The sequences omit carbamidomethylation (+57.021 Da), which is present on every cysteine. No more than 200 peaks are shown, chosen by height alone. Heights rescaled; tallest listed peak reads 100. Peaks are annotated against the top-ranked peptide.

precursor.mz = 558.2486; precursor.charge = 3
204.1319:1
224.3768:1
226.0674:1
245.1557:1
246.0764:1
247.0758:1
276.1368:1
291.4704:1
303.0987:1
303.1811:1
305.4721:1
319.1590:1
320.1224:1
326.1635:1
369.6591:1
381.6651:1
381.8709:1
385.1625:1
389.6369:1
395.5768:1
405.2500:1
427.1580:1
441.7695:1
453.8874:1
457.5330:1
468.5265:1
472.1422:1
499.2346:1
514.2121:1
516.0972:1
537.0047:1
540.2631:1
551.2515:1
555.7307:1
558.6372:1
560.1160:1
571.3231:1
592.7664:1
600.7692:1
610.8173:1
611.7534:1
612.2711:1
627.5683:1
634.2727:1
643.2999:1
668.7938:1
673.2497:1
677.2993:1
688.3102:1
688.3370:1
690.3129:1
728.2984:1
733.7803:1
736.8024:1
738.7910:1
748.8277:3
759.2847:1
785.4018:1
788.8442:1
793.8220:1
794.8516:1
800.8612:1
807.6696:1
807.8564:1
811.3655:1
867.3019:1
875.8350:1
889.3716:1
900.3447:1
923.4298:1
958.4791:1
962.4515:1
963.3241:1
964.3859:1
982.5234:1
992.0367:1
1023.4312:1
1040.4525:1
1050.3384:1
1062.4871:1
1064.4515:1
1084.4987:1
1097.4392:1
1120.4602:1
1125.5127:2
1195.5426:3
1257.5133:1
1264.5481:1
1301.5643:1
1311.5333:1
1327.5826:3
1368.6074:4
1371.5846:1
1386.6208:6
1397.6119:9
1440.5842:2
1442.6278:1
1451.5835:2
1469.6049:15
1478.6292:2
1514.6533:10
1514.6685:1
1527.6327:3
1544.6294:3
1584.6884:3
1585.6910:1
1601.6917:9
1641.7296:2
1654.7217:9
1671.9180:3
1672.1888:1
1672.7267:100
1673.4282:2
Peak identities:
204.13,y(2)+
319.16,y(3)+
1514.67,y(13)+
1601.69,y(14)+
1469.60,b(13)+
690.31,y(7)-NH3+
748.83,y(13)-H2O++
1584.69,y(14)-NH3+
1451.58,b(13)-H2O+
1672.73,parent+
1585.69,y(14)-NH3+ isotope
Rank 1: ASEWVQQVSGLMDGK and a calcium ion in place of two protons (+37.947 Da), position not fixed by the fragments
Chance of being right: 0.20
Close rivals: GTWNEKMEYDQSGK (prob. 0.05)
Neutral mass: 1671.724 Da

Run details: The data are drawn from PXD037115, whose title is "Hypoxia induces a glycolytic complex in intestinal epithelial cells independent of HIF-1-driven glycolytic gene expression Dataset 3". Taxonomy: Homo sapiens. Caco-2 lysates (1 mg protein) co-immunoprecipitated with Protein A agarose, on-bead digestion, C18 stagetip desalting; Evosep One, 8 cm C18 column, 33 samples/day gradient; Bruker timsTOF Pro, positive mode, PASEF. Recorded for this sample: strain: Caco-2; material: cells. The digesting enzyme was trypsin. Where isotope peaks gave a fragment's charge, it was converted to its singly charged m/z.